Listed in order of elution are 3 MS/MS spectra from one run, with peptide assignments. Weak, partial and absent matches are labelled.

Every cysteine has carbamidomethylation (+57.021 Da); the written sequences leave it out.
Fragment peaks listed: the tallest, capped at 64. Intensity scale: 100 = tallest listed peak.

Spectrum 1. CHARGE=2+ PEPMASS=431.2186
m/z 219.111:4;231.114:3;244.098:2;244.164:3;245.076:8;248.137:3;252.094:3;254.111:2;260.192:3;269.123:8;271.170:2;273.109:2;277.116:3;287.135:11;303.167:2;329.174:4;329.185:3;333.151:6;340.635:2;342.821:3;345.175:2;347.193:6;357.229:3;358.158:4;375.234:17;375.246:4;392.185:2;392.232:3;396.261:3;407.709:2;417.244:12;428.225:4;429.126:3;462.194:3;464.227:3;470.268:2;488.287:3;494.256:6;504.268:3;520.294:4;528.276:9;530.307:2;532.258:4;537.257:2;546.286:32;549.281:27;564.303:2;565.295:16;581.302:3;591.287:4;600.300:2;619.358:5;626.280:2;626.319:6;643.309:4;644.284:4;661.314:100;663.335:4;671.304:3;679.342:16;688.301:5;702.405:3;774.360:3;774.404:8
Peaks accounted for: 417.244 -> y3, 546.286 -> y4, 661.314 -> y5, 774.404 -> y6, 287.135 -> y2-NH3, 528.276 -> y4-H2O, 643.309 -> y5-H2O, 644.284 -> y5-NH3, 245.076 -> internal DE, 358.158 -> internal LDE
Call: SLDELER 80% / SIDELER 5% / none of these 15%

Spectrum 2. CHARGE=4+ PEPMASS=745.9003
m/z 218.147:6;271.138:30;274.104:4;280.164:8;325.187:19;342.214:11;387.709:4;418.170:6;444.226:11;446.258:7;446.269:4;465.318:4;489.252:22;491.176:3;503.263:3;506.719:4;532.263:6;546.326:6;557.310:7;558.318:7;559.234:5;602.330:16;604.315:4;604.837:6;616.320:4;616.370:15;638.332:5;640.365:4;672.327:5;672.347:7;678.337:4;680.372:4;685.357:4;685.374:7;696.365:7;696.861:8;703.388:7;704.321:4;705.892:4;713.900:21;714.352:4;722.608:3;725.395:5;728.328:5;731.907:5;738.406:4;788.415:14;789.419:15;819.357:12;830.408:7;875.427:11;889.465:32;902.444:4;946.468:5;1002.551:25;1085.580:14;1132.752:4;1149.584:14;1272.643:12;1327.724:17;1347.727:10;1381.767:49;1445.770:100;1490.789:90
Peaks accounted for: no ion series assigned
Call: not identified

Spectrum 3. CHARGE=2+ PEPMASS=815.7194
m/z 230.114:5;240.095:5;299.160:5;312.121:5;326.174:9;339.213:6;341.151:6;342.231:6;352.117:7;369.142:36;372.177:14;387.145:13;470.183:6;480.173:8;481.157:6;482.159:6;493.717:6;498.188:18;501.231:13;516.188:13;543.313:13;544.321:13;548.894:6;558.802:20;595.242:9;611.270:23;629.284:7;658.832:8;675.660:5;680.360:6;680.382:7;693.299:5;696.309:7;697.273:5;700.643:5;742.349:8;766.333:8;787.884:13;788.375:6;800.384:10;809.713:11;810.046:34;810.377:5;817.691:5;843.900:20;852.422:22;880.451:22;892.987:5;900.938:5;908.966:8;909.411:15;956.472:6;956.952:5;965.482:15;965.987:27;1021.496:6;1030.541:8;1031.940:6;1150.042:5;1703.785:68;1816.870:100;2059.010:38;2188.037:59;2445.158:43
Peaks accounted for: no ion series assigned
Call: not identified

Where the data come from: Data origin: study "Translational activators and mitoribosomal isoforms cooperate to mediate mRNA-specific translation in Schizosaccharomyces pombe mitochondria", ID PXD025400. The sample derives from Schizosaccharomyces pombe 927. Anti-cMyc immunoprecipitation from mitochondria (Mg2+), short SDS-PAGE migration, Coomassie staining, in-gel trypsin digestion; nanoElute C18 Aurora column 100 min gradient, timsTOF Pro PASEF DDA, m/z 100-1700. Recorded for this sample: material: mitochondria; extract: anti-cMyc immunoprecipitate. Proteins were cut into peptides with trypsin. Instrument for these spectra: timsTOF Pro.